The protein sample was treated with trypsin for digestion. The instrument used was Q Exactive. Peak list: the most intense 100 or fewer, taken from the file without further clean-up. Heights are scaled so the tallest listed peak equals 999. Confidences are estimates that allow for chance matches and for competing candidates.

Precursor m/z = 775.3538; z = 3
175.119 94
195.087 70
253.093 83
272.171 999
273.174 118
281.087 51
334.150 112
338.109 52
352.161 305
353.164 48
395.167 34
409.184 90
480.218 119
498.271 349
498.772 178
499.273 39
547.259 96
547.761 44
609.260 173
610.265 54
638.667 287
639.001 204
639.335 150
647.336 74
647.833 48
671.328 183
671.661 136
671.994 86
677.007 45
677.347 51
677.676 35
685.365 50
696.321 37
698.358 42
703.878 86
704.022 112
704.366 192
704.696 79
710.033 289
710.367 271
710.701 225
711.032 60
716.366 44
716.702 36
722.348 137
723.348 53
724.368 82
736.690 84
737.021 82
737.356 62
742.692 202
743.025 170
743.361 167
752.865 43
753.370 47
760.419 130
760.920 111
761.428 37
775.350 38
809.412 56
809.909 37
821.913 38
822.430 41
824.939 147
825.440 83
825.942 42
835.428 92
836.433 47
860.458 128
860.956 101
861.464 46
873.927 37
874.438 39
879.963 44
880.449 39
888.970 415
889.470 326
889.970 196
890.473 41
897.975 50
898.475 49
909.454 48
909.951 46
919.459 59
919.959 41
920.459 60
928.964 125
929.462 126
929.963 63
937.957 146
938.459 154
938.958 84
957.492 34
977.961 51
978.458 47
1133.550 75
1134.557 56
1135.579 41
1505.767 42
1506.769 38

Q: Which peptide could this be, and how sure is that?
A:
#1 VDHGAEIITQS[Phospho]PGRSSVAS[Phospho]PR [confident]

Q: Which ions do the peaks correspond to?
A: y2 at 272.171, y10-H3PO4++ at 498.271, b3 at 352.161, p-H3PO4+++ at 742.692, y10-H3PO4++ 13C at 498.772, b6 at 609.260, p-H3PO4+++ 13C at 743.025, p-H3PO4+++ 13C2 at 743.361, y18-H3PO4++ 13C at 938.459, y18-H3PO4++ at 937.957, b7 at 722.348, b5 at 480.218, y2 13C at 273.174, b3-H2O at 334.150, y10++ at 547.259, y1 at 175.119, b8 at 835.428, b4 at 409.184, y18-H3PO4++ 13C2 at 938.958, int DH at 253.093, b11-H3PO4 at 1133.550, int HG at 195.087, b16-H3PO4++ at 809.412, b11-H3PO4 13C at 1134.557, b6 13C at 610.265, b7 13C at 723.348, int VAS[Phospho] at 338.109, b19-H3PO4++ at 977.961, y7-H3PO4 at 685.365, y17-H3PO4++ at 909.454, b3 13C at 353.164, y14-H3PO4++ 13C at 753.370, b19-H3PO4++ 13C at 978.458, b8 13C at 836.433, y17-H3PO4++ 13C at 909.951, y10++ 13C at 547.761, y14-H3PO4++ at 752.865, y10-H3PO4++ 13C2 at 499.273, p+++ at 775.350, y16-H3PO4++ at 873.927, y13-H3PO4++ at 696.321, b16-H3PO4++ 13C at 809.909, int HGAE at 395.167

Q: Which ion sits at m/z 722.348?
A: m/z: 722.348 | Ion: b7 | Description: the first 7 residues (VDHGAEI), charge 1+

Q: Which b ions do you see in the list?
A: b3, b4, b5, b6, b7 and b8.

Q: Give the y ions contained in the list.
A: y1, y2 and y10.

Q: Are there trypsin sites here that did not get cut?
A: The number of missed sites is 1: after R14.